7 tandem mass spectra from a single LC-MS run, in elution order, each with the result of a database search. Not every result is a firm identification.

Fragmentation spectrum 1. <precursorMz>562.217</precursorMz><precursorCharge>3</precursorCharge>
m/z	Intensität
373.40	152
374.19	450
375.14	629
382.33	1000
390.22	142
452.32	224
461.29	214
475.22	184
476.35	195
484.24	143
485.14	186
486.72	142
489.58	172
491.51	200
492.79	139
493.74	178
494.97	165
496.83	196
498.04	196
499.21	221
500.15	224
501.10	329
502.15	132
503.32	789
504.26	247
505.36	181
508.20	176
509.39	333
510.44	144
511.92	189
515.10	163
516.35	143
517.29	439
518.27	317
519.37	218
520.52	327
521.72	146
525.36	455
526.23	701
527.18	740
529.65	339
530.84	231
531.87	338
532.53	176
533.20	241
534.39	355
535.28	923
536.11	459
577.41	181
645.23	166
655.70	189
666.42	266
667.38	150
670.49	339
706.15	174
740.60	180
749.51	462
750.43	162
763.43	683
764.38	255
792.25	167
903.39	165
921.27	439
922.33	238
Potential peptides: {"GESAGY(ph)M(ox)EPYEAQR at M+1": "95%"}
Peak labels:
  374.19 y3
  461.29 b8^2
  503.32 y4
  504.26 y4 isotope
  520.52 y8^2
  645.23 b6
  655.70 b11^2
  666.42 y5
  667.38 y5 isotope
  670.49 y10^2
  749.51 y12^2
  763.43 y6
  764.38 y6 isotope
  792.25 b7
  921.27 b8
  922.33 b8 isotope

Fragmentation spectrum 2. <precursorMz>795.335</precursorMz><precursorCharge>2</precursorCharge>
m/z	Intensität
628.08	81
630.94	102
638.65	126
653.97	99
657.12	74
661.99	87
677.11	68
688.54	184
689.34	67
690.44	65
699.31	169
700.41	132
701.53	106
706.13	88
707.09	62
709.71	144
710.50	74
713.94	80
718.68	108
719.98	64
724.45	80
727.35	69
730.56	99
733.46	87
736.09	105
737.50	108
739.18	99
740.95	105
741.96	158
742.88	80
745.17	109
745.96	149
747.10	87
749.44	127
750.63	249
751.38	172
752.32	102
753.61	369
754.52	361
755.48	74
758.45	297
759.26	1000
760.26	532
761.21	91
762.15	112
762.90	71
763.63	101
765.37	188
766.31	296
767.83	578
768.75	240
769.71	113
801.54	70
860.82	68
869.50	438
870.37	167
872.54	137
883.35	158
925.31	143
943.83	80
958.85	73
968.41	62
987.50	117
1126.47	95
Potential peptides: {"EGHMM(ox)DALY(ph)AQVK at M+1": "30%", "EGHM(ox)MDALY(ph)AQVK at M+1": "25%", "something unlisted": "45%"}
Same sequence; the site is what is uncertain.
Peak labels (best match):
  688.54 y5
  699.31 b6-18
  730.56 y12^2
  801.54 y6
  872.54 y7
  883.35 b8-18
  987.50 y8
  1126.47 b9-18

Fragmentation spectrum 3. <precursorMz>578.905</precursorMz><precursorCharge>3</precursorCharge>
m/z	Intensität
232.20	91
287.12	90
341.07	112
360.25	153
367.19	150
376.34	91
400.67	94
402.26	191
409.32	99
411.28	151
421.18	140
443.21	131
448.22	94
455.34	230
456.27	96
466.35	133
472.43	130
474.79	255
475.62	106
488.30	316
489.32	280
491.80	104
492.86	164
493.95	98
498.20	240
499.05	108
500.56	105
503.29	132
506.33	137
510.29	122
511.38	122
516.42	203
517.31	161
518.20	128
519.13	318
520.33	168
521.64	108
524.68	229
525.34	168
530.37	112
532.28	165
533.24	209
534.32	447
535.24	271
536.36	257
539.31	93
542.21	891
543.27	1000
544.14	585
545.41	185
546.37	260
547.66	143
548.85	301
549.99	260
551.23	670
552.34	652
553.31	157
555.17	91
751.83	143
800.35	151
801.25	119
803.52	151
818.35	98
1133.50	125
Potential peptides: {"ENDY(ph)ESISDLQQGR at M+1": "85%", "something unlisted": "15%"}
Peak labels:
  232.20 y2
  341.07 b3-18
  360.25 y3
  402.26 y7^2
  466.35 b7^2
  488.30 y4
  751.83 b12^2
  818.35 b6
  1133.50 b9

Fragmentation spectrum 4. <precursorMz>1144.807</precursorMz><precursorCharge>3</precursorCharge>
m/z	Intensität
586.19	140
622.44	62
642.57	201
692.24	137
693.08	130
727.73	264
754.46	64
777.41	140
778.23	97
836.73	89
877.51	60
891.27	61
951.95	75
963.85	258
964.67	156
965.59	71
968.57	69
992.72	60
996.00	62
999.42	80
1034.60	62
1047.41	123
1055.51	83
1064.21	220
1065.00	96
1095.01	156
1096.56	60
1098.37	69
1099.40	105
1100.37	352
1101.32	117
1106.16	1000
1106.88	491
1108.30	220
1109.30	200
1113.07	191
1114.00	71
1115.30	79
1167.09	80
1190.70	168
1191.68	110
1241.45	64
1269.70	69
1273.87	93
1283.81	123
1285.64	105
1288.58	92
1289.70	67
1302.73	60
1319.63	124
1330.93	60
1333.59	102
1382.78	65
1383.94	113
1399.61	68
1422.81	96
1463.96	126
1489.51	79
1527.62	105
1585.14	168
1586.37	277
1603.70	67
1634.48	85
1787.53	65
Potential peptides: {"GDMSDEDDENEFFDAPEIIT(ph)MPEN(deam)LGHKR": "25%", "GDMSDEDDENEFFDAPEIIT(ph)MPENLGHKR at M+1": "25%", "something unlisted": "50%"}
A deamidated peptide is hard to tell from a heavier isotope of the unmodified one.
Peak labels (best match):
  1098.37 y18^2
  1108.30 b10
  1167.09 b20-18^2
  1399.61 y23^2
  1463.96 y24^2

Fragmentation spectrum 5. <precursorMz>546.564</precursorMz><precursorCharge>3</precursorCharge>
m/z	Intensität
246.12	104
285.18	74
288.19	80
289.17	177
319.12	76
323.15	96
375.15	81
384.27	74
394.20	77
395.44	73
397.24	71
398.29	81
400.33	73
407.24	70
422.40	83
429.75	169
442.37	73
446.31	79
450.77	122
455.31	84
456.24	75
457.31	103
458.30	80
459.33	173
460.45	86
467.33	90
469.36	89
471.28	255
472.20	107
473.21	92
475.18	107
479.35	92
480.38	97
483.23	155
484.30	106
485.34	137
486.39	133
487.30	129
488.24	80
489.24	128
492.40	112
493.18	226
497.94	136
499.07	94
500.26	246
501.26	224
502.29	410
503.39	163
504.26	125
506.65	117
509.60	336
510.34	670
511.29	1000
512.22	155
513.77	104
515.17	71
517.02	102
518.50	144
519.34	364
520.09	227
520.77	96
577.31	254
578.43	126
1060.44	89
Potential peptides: {"VTIADDY(ph)SDPFDAK at M+1": "40%", "something unlisted": "60%"}
Peak labels:
  289.17 y5^2
  429.75 b7^2
  480.38 y4
  500.26 b5
  511.29 y8^2
  577.31 y5
  578.43 y5 isotope
  1060.44 b9

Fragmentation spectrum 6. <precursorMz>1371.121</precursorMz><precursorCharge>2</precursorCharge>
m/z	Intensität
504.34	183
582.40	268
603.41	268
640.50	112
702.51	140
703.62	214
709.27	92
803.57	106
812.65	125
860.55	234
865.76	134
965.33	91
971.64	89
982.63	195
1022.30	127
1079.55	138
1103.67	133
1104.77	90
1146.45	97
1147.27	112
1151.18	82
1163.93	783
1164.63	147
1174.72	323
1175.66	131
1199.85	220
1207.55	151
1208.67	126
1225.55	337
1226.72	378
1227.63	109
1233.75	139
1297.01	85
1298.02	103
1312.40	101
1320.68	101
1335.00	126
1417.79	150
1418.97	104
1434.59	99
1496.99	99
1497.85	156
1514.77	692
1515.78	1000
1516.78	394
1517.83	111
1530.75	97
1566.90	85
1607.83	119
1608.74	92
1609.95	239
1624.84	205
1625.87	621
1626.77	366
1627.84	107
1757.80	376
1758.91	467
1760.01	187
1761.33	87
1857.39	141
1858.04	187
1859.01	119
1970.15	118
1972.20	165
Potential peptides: {"VY(ph)APASTLVDQPY(ph)ANEGTVVVTER at M+2": "80%", "VYAPAS(ph)TLVDQPY(ph)ANEGTVVVTER at M+2": "10%", "VYAPAST(ph)LVDQPY(ph)ANEGTVVVTER at M+2": "5%"}
Same sequence; the site is what is uncertain.
Peak labels (best match):
  504.34 y4
  582.40 b5
  603.41 y5
  702.51 y6
  803.57 y7
  860.55 y8
  971.64 y9-18
  982.63 b9
  1079.55 b10-18
  1103.67 y10
  1104.77 y10 isotope
  1163.93 y21^2
  1174.72 y11
  1175.66 y11 isotope
  1207.55 b11-18
  1225.55 b11
  1320.68 y23^2
  1417.79 y12
  1418.97 y12 isotope
  1514.77 y13
  1624.84 y14-18
  1757.80 y15
  1758.91 y15 isotope

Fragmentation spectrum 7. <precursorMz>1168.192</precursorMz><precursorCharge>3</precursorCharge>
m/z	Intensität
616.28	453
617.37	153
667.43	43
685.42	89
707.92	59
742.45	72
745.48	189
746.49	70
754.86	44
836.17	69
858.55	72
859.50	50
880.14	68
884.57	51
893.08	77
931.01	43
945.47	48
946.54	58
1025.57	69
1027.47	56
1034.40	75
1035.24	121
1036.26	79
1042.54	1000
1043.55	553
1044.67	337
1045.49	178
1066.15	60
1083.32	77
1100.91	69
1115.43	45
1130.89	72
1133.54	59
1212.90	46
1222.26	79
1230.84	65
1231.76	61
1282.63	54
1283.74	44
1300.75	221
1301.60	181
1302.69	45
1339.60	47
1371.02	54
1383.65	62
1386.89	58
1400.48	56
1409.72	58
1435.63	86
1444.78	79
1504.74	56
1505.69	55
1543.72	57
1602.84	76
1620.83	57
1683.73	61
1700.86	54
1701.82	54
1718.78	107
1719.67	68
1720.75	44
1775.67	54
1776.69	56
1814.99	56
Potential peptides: {"ETINNLDTSS(ph)SDFTILQ(deam)EIEEPSLEPENEK": "45%", "ETINNLDTS(ph)SSDFTILQEIEEPSLEPENEK at M+1": "15%", "ETINNLDTSS(ph)SDFTILQEIEEPSLEPENEK at M+1": "10%", "ETINNLDT(ph)SSSDFTILQEIEEPSLEPENEK at M+1": "5%", "something unlisted": "25%"}
Peak labels (best match):
  616.28 y5
  617.37 y5 isotope
  667.43 b6-18
  685.42 b6
  745.48 y6
  746.49 y6 isotope
  858.55 y7
  859.50 y7 isotope
  893.08 y15^2
  945.47 y8
  1025.57 y9-17
  1042.54 y9
  1043.55 y9 isotope
  1282.63 y11-18
  1283.74 y11-18 isotope
  1300.75 y11
  1339.60 b12-18
  1409.72 y24^2
  1504.74 b13
  1505.69 b13 isotope
  1620.83 b15-98
  1718.78 b15
  1719.67 b15 isotope

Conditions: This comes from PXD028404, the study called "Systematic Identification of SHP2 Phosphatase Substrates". The sample was taken from Homo sapiens. EGF-stimulated HEK293 cells; tryptic digestion; phosphopeptides enriched by PolyMAC after immunoprecipitation, or by PT66 pY antibody plus PolyMAC for global analysis; LC-MS/MS on LTQ Orbitrap Velos; Proteome Discoverer 2.2. Recorded for this sample: strain: HEK293 SHP2 knockout; material: cells; genotype: SHP2 C459S/D425A substrate-trapping mutant; treatment: EGF; extract: global, PT66 phosphotyrosine antibody and PolyMAC enrichment. Proteins were proteolysed with trypsin. Acquisition: CID on LTQ Orbitrap Velos. Fragment tolerance: 0.5 m/z.